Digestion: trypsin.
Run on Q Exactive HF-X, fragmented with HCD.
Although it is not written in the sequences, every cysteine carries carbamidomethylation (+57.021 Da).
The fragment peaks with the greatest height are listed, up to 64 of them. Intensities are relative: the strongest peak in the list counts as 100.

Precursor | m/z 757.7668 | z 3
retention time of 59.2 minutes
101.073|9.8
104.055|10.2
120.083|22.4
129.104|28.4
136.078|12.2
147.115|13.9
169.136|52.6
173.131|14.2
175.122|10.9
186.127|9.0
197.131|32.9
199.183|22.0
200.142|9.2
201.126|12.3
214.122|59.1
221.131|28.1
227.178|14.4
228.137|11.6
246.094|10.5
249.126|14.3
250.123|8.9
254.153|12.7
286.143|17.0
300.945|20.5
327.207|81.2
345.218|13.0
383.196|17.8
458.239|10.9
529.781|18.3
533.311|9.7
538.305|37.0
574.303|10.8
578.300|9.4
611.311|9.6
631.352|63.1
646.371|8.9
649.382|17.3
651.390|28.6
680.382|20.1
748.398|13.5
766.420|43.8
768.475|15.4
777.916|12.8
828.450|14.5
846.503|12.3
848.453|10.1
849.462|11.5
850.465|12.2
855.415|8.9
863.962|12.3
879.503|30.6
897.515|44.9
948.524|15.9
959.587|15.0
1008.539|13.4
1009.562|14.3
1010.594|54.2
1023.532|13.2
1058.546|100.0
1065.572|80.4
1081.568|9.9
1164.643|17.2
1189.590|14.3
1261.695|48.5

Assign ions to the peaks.
175.12 (y1 +R), 538.31 (y4 +SLY), 651.39 (y5 +I), 766.42 (y6 +D), 879.50 (y7 +L), 1065.57 (y9 +GE), 1164.64 (y10 +V), 1261.70 (y11 +P), 631.35 (y11²⁺), 768.48 (b7), 897.52 (b8 +E), 1010.59 (b9 +I), 254.15 (int PVG), 286.14 (int EGV), 383.20 (int PVGE), 611.31 (int PVGELD), 101.07 (Imm-Q), 136.08 (Imm-Y)

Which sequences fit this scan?
LKQLEGVEIPVGELDISLYR
Estimated confidence: 99%